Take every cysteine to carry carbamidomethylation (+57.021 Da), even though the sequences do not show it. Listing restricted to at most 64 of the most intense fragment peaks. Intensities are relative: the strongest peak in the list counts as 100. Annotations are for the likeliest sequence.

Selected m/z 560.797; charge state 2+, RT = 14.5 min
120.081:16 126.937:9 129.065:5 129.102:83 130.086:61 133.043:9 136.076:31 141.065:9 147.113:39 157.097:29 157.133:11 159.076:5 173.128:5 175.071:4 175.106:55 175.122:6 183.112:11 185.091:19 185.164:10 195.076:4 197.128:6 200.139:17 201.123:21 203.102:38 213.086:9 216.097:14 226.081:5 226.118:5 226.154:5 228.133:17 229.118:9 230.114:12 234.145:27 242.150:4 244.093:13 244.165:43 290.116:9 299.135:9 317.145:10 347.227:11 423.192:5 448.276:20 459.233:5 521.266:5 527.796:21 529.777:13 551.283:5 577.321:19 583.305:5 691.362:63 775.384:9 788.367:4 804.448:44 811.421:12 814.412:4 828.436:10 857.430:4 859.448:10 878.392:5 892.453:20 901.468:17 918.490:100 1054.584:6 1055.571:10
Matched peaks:
ion	m/z
y1-H2O	129.102
y1-NH3	130.086
y1	147.113
LS-CO internal	173.128
a2	175.106
LS-H2O internal	183.112
b2-H2O	185.091
NL-CO internal	200.139
LS internal	201.123
b2	203.102
TN internal	216.097
NE-H2O internal	226.081
NL internal	228.133
y2	234.145
NE internal	244.093
b3-H2O	299.135
b3	317.145
y3	347.227
y4	448.276
y5	577.321
y6	691.362
y7	804.448
y8-NH3	901.468
y8	918.490
Candidate: TTNLNETLSK
Confidence: 0.99
PTMs: none | Molecular formula: C46H81N13O19 | Theoretical neutral mass: 1119.5772 Da | Share of listed intensity explained: 64% | Protein match: Serine protease (AWC38_SpisGene5977, A0A2B4SJK7) | Precursor neutral mass: 1119.579 Da

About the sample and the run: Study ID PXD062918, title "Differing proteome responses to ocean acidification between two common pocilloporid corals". Species: Stylophora pistillata. Experimental condition: material: whole body tissue; treatment: seawater pCO2 ~940 ppm; time: 62 days; medium: seawater at 28 C; method: Q Exactive HF, label-free. Digest: trypsin. Ions fragmented via HCD.